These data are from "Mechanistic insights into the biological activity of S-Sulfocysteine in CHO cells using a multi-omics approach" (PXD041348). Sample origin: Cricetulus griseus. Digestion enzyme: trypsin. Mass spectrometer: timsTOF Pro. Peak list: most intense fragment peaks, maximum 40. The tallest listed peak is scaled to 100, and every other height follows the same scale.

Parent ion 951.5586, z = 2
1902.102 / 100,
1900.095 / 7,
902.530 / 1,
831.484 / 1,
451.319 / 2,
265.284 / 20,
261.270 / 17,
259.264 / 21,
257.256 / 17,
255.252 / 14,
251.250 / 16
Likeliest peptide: (tmtpro)-GGELGLAMASFLK(tmtpro) (90%)
Modifications: a TMTpro tag on the N-terminus and a TMTpro tag on K13
Molecular formula: C74[13C]14H146N16[15N]4O23S
Monoisotopic mass: 1901.0942 Da
Mass error: +4.5 ppm
Matched intensity: 48%
Cleavages seen: 3 of 12
Residues the ladder does not order: G1-L6, M8-L12
Peak identities: y1+ = 451.319; b6+ = 831.484; b7+ = 902.530; p+ = 1902.102